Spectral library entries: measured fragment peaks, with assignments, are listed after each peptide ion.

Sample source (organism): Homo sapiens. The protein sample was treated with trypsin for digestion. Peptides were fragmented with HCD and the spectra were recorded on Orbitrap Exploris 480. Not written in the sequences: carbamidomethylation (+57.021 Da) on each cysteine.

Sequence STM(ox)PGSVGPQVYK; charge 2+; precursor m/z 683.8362
(120.048 3)
(129.102 2) "y1-H2O"
(130.086 2) "y1-NH3"
(136.076 3) "imm Y"
(147.113 5) "y1"
(155.082 1) "int(PG)"
(161.092 2) "a2"
(167.082 1)
(171.077 2) "b2-H2O"
(181.097 2)
(187.108 2) "int(SV)"
(189.087 3) "b2"
(214.053 1)
(221.084 1)
(224.103 1)
(226.119 2) "int(PQ)"
(227.295 32)
(227.302 4)
(231.098 1)
(239.095 1)
(244.093 1)
(245.096 2) "int(M(ox)P)"
(249.090 2) "int(TM(ox))"
(252.098 2)
(254.114 4)
(259.075 3)
(272.124 1) "b3-CH4SO"
(300.102 2)
(310.176 10) "y2"
(318.112 18) "b3-H2O"
(323.171 2)
(336.122 10) "b3"
(355.070 2)
(359.029 3)
(409.245 2) "y3"
(429.089 3)
(490.196 1) "b5"
(516.280 8) "y10²⁺"
(540.236 3)
(541.208 1)
(545.273 1)
(551.609 1)
(557.798 5) "y11-CH4SO²⁺"
(580.792 4) "y11-H2O²⁺"
(589.797 11) "y11²⁺"
(590.299 11) "y11²⁺+i"
(594.287 1)
(623.317 1)
(634.356 5) "y5"
(642.833 3)
(651.838 8) "precursor-CH4SO²⁺"
(652.339 8) "precursor-CH4SO²⁺+i"
(674.831 3) "precursor-H2O²⁺"
(691.378 21) "y6"
(694.387 2)
(704.373 1)
(722.383 5)
(790.445 6) "y7"
(793.360 1)
(877.477 5) "y8"
(885.448 2)
(904.460 1)
(922.404 2)
(934.499 5) "y9"
(1013.540 4) "y10-H2O"
(1031.497 1)
(1031.552 100) "y10"
(1054.204 1)
(1079.464 1)
(1080.467 3)
(1123.565 2)
(1178.594 2) "y11"
(1179.592 2) "y11+i"
Confidence: almost certain, 99%